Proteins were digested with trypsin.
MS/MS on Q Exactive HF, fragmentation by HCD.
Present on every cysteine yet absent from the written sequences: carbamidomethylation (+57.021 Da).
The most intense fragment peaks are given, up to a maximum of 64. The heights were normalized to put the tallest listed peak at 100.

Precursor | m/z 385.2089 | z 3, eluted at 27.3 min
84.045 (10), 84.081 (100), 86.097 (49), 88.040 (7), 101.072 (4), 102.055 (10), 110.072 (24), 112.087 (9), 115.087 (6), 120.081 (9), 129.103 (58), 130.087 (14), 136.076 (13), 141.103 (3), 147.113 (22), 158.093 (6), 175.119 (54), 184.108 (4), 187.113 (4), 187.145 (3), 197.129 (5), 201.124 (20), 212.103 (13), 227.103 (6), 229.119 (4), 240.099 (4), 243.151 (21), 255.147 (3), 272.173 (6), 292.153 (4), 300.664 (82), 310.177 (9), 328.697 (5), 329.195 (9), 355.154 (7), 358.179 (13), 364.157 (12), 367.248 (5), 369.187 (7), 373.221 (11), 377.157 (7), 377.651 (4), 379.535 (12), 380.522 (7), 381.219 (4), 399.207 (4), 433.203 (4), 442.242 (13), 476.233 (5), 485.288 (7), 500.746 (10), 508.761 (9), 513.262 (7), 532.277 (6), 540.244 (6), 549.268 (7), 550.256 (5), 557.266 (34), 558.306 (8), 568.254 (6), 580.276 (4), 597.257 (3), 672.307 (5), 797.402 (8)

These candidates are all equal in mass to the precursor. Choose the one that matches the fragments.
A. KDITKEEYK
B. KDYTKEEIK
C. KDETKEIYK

The answer is A, KDITKEEYK. Counting the matched b and y ions gives 5 for A, 2 for B and 3 for C.

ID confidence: 99%
Assigned peaks: 84.045: immonium E-H2O, 84.081: immonium K-NH3, 86.097: immonium L/I, 88.040: immonium D, 102.055: immonium E, 129.103: y(1)-H2O+, 130.087: y(1)-NH3+, 136.076: immonium Y, 147.113: y(1)+, 227.103: b(2)-NH3+, 310.177: y(2)+, 379.535: parent-NH3+++, 399.207: y(6)++, 513.262: y(8)++, 550.256: y(4)-H2O+, 797.402: y(6)+